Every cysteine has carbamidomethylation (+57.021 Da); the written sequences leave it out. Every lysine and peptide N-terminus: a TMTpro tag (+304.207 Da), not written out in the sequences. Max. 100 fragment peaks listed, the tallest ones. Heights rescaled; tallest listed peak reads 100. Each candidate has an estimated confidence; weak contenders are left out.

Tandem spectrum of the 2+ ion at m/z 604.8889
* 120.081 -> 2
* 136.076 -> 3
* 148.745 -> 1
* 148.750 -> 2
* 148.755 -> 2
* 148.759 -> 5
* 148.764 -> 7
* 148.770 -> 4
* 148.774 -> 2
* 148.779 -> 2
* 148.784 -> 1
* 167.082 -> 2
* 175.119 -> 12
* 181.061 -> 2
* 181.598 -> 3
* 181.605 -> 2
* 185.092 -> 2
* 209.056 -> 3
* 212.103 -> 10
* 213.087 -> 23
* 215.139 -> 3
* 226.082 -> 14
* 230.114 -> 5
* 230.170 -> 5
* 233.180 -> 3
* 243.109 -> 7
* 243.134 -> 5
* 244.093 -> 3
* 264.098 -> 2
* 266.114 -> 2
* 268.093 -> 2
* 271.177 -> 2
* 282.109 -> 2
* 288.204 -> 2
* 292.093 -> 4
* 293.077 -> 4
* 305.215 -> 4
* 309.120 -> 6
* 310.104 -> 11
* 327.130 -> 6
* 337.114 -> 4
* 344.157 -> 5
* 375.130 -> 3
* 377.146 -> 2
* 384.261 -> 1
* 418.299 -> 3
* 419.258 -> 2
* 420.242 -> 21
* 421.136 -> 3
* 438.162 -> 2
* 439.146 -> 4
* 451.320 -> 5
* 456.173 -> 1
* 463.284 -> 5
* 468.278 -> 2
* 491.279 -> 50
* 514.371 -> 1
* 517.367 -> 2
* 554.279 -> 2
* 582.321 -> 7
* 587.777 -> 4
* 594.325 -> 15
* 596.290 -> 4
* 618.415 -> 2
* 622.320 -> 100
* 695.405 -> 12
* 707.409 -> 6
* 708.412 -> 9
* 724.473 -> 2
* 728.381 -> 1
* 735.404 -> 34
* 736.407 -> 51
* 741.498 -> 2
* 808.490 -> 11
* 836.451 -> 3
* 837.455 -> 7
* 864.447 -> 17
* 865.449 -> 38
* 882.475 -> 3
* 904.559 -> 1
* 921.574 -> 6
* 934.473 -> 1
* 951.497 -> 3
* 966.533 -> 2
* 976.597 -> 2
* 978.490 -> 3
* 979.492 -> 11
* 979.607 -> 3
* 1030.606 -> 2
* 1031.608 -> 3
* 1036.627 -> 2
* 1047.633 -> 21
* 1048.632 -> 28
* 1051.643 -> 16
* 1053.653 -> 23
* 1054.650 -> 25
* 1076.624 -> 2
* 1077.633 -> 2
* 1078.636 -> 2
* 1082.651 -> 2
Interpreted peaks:
136.076: imm. Y
175.119: y_1
271.177: y_2-NH3
288.204: y_2
305.215: intact tag
384.261: y_3-NH3
468.278: b_1
514.371: y_4
582.321: b_2
695.405: b_3
724.473: y_6-NH3
741.498: y_6
808.490: b_4
921.574: b_5
Candidates, best first:
1. YNLLLLR (70%)
Measured neutral mass: 1207.763 Da

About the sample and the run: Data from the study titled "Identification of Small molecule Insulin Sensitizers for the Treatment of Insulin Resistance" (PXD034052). Species sampled: Mus musculus. Experimental condition: multiplex: pooled TMTpro-16plex channels of mixed experimental conditions. The peptides come from proteins digested with trypsin. The measurements used Orbitrap Eclipse as the mass spectrometer and HCD for fragmentation.